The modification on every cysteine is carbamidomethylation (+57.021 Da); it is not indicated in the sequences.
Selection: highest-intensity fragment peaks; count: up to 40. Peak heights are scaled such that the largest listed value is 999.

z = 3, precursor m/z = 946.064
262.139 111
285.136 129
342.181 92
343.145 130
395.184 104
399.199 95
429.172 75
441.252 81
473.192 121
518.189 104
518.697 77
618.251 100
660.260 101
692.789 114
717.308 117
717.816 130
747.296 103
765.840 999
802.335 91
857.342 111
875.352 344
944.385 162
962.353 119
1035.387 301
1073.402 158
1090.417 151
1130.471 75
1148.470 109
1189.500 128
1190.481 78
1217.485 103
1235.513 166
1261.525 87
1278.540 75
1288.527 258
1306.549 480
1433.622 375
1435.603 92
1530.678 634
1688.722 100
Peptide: HFQSCSQCLSAPPFVQCGWCHDK, probability 99%
Elemental formula: C121H174N36O36S4
Intensity explained: 88%
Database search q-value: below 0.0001
Protein: Hepatocyte growth factor receptor (MET, P08581)
Species: Homo sapiens
Neutral mass: 2835.170 Da
Order taken from the database: H1-F2, Q3-C5, P13-F14, G18-C20, D22-K23
Fragment matches:
  262.139 y2
  399.199 y3
  802.335 y6
  962.353 y7
  1090.417 y8
  1189.500 y9
  1433.622 y11
  717.308 y11^2
  1530.678 y12
  765.840 y12^2
  1688.722 y14
  285.136 b2
  660.260 b5
  747.296 b6
  875.352 b7
  1035.387 b8
  518.189 b8^2
  1148.470 b9
  1235.513 b10
  618.251 b10^2
  1306.549 b11
  1073.402 y8-NH3
  395.184 b3-H2O
  857.342 b7-H2O
  429.172 b7-H2O^2
  1130.471 b9-H2O
  1217.485 b10-H2O
  1288.527 b11-H2O
  1278.540 a11
  342.181 internal PPF
  441.252 internal PPFV
  717.816 y11^2 13C

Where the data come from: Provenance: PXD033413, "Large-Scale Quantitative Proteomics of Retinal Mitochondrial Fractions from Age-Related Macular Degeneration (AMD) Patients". The sample was sourced from Homo sapiens. Sample conditions: material: retinal pigment epithelium, organelle-enriched fraction; clinical group: early AMD (Minnesota Grading System stage 2). Digestion of the proteins employed trypsin. Which instrument? Orbitrap Fusion Lumos.